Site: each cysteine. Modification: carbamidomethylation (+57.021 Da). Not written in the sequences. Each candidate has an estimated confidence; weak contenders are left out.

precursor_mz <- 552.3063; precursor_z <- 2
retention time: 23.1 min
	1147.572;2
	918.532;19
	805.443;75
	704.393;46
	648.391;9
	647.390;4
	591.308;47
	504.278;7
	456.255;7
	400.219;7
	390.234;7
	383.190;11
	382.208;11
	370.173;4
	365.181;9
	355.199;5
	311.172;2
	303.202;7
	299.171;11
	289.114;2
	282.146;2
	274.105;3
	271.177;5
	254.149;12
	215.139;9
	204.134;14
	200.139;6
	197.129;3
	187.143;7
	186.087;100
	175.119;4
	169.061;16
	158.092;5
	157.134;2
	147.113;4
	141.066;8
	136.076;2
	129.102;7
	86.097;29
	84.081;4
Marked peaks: 147.113 y1 | 204.134 y2 | 303.202 y3 | 390.234 y4 | 504.278 y5 | 591.308 y6 | 704.393 y7 | 805.443 y8 | 918.532 y9 | 186.087 b2 | 299.171 b3 | 400.219 b4 | 129.102 y1-H2O | 169.061 b2-NH3 | 282.146 b3-NH3 | 382.208 b4-H2O | 383.190 b4-NH3 | 158.092 a2 | 271.177 a3 | 187.143 internal IT-CO | 197.129 internal IT-H2O | 215.139 internal IT | 289.114 internal SNS | 84.081 imm. K-NH3 | 86.097 imm. L/I
Match: ANITISNSVGK (confidence 99%)
Error: -0.2 ppm
Share of listed intensity explained: 85%
Bonds covered: 9 of 10
Protein match: non-chaperonin molecular chaperone ATPase (SMACR_04972, A0A8S8ZGD3)
Location: 589-599
Precursor neutral mass: 1102.598 Da
Peptide ends: one end was not made by the enzyme

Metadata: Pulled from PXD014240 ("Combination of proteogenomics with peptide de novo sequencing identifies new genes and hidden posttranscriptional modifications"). The origin of the sample is Sordaria macrospora. Sample details: strain: R19027 (wild type); genotype: wild type; genome: PRJNA391581; material: mycelium; time: 7 days; medium: BMM liquid medium; method: trypsin digestion, pH 8. Protein cleavage by trypsin.